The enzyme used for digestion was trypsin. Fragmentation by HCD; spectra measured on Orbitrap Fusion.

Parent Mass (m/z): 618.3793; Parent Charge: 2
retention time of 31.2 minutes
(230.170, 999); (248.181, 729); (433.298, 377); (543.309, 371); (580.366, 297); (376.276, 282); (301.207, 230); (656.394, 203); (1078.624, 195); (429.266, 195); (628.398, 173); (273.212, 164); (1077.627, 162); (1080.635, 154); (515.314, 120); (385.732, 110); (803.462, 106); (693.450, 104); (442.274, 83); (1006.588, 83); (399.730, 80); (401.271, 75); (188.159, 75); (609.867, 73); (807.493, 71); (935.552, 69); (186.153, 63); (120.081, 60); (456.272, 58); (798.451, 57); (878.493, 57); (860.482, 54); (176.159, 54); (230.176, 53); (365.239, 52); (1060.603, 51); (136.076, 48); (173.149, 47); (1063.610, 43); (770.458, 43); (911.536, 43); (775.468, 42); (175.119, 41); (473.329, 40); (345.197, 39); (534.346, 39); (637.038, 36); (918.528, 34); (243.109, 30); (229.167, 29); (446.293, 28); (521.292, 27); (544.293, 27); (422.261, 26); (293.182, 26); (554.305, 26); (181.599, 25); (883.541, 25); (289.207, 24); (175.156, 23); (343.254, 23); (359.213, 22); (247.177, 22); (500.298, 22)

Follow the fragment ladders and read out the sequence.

Neutral precursor mass: 1234.744 Da, from m/z 618.3793 at charge 2+.

Reading from the C-terminal end, the y series starts at water plus a proton (19.018):
y1 376.276: +357.258 = K(+229.16)
y2 433.298: +57.022 = G
y3 580.366: +147.068 = F
y4 693.450: +113.084 = L/I
y5 807.493: +114.043 = N
y6 935.552: +128.059 = Q
Gap from the last y ion to MH+: 300.20 = A with the terminal +229.16

b series from the N-terminal end, starting value H+ (1.007):
b1 301.207: +300.200 = A with the terminal +229.16
b2 429.266: +128.059 = Q
b3 543.309: +114.043 = N
b4 656.394: +113.085 = L/I
b5 803.462: +147.068 = F
b6 860.482: +57.020 = G
From the end of the b ladder to the whole peptide (MH+, less water): 357.26 = K(+229.16)

Match = [TMT6plex]-AQNLFGK[TMT6plex], mass (calc.) = 1234.744 Da. Note that the steps do not separate L from I.

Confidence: almost certain
Fragment assignments: whole tag at 230.170 | y2 at 433.298 | b3 at 543.309 | y3 at 580.366 | y1 at 376.276 | b1 at 301.207 | b4 at 656.394 | b2 at 429.266 | a4 at 628.398 | a1 at 273.212 | a3 at 515.314 | b5 at 803.462 | y4 at 693.450 | a2 at 401.271 | precursor-NH3++ at 609.867 | y5 at 807.493 | y6 at 935.552 | immonium F at 120.081 | b6 at 860.482 | a5 at 775.468 | y6-NH3 at 918.528 | internal-QN at 243.109